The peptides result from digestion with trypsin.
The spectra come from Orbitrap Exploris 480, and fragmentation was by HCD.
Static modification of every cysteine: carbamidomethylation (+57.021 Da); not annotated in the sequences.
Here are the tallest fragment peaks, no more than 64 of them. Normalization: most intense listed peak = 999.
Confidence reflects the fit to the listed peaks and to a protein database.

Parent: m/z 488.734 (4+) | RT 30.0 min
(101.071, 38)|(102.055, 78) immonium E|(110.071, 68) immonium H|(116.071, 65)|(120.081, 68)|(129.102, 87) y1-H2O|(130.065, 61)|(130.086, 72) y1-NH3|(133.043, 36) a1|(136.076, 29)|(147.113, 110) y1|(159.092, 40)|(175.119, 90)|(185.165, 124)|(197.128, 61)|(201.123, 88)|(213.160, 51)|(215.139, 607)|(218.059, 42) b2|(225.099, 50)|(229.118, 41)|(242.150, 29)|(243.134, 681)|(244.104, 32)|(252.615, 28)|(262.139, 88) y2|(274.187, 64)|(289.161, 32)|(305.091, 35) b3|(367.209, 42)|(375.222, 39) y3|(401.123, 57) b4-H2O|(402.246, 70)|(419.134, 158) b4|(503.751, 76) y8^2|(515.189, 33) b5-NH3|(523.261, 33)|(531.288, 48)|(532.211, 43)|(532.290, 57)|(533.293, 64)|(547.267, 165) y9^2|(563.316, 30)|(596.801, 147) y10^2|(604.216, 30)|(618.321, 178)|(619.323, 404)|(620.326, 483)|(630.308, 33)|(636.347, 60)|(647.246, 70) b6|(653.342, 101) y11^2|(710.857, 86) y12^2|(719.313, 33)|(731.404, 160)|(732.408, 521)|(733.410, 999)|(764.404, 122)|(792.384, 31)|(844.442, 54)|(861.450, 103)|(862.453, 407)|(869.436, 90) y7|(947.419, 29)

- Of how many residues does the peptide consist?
  The peptide has 17 residues.

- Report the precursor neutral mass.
  1950.907 Da, the result of (m/z minus 1.00728) times 4.

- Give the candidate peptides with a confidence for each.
  1. CGSNIDLVSHHEEVLDK | 99%

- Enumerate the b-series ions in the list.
  b2, b3, b4 and b6.

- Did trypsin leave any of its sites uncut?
  Missed sites: 0.

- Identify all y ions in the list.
  y1, y2, y3, y7, y8, y9, y10, y11 and y12.